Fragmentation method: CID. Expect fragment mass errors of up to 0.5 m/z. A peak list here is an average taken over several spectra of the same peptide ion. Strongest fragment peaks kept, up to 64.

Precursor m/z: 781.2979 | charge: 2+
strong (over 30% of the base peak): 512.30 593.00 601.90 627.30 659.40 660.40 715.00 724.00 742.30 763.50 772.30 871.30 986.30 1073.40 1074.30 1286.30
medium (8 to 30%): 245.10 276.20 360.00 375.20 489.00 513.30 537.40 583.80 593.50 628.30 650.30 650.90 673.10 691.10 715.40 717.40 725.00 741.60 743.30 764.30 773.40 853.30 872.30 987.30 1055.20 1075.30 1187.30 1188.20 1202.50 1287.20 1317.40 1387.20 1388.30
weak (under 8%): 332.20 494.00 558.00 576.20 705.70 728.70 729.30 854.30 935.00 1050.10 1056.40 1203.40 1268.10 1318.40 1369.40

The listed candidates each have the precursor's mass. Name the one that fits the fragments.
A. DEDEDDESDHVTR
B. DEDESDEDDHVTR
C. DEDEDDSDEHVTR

B
Matched b and y ion counts: 19 for A, 25 for B and 17 for C.

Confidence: 99%
Matched peaks:
| m/z | ion |
|---|---|
| 245.10 | b2 |
| 276.20 | y2 |
| 332.20 | a3 |
| 360.00 | b3 |
| 375.20 | y3 |
| 489.00 | b4 |
| 512.30 | y4 |
| 513.30 | y4 isotope |
| 537.40 | y9++ |
| 558.00 | b5-H2O |
| 576.20 | b5 |
| 601.90 | y10++ |
| 627.30 | y5 |
| 628.30 | y5 isotope |
| 650.30 | y11-H2O++ |
| 659.40 | y11++ |
| 673.10 | b6-H2O |
| 691.10 | b6 |
| 724.00 | y12++ |
| 742.30 | y6 |
| 743.30 | y6 isotope |
| 772.30 | precursor-H2O++ |
| 853.30 | y7-H2O |
| 871.30 | y7 |
| 872.30 | y7 isotope |
| 986.30 | y8 |
| 987.30 | y8 isotope |
| 1073.40 | y9 |
| 1074.30 | y9 isotope |
| 1187.30 | b10 |
| 1188.20 | b10 isotope |
| 1202.50 | y10 |
| 1203.40 | y10 isotope |
| 1286.30 | b11 |
| 1287.20 | b11 isotope |
| 1317.40 | y11 |
| 1318.40 | y11 isotope |
| 1369.40 | b12-H2O |